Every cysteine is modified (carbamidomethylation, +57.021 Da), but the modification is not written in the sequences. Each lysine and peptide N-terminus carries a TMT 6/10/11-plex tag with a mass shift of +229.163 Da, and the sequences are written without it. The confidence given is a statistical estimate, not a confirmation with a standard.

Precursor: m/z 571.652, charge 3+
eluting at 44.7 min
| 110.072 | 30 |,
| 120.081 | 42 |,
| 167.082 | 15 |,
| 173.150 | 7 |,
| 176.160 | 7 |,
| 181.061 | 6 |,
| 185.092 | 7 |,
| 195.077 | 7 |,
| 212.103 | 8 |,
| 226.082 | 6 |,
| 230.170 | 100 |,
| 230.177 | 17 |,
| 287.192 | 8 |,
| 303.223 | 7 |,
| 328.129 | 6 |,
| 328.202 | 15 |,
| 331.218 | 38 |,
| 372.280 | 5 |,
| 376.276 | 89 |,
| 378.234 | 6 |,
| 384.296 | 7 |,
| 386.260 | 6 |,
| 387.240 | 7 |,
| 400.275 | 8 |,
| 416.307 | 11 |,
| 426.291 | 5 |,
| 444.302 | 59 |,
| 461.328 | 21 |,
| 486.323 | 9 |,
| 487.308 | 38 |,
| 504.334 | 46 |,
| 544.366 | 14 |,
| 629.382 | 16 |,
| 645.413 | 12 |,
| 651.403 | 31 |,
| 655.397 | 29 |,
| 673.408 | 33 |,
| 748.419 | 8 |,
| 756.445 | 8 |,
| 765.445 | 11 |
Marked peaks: 120.081 imm(F), 230.170 cleaved tag, 303.223 a1, 331.218 b1, 376.276 y1, 416.307 a2, 426.291 b2-H2O, 444.302 b2, 486.323 y2-H2O, 487.308 y2-NH3, 504.334 y2, 544.366 a3, 645.413 a4, 651.403 y3, 655.397 b4-H2O, 673.408 b4, 748.419 y4-NH3, 756.445 b5-CH4SO, 765.445 y4
Interpretation: TLQTM[Oxidation]QNFQK
Certainty: almost certain, 99%
Other contenders: none
PTMs: oxidation on M5
Calculated mass: 1711.9333 Da
Intensity explained: 74%
Backbone bonds with an ion: 7 of 9
Protein's organism: Homo sapiens
Measured neutral mass: 1711.934 Da
Order not shown by the fragments: Q3-T4, M5-Q6

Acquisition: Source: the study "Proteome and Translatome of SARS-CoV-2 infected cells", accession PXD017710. The sample was obtained from Homo sapiens. Sample details: run type: fraction series; material: cells; fraction: 7. Peptides were generated by digestion with trypsin. Fragmentation was carried out by HCD, with Q Exactive HF as the instrument.